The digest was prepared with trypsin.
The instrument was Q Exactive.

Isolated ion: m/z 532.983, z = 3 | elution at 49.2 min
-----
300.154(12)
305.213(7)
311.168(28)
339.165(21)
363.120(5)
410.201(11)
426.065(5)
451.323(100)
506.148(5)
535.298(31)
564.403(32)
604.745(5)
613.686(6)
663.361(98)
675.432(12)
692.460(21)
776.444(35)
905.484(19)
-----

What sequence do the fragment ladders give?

The neutral mass calculated from the precursor m/z 532.983 and charge 3+ is 1595.927 Da.

y series, read from the C-terminus, starting from water plus a proton (19.018):
y1 451.323: +432.305 = K(+304.21)
y2 564.403: +113.080 = L/I
y3 692.460: +128.057 = Q
Last y ion to whole peptide (MH+): 904.47 = an open gap

Start at 1.007 (a proton) and follow the b series from the N-terminus:
b2 535.298: +534.291 = a gap that may be E + T, after taking off the terminal +304.21 (this step gives no order)
b3 663.361: +128.063 = Q
b4 776.444: +113.083 = L/I
b5 905.484: +129.040 = E
From: last b ion; to: whole peptide (MH+ - H2O); difference: 673.44 = an open gap

That gives [534.291 Da]QLEQLK[+304.2071]; these steps do not settle the rest. Mass does not tell L from I, so L stands for either.

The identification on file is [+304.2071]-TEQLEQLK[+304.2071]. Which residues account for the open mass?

534.291 Da is [+304.2071]-TE, whose residues add up to 534.297.
Calculated mass 1595.938 Da; observed 1595.927 Da.

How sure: probable
Assigned peaks: 305.21 is intact tag | 451.32 is y1 | 535.30 is b2 | 564.40 is y2 | 663.36 is b3 | 675.43 is y3-NH3 | 692.46 is y3 | 776.44 is b4 | 905.48 is b5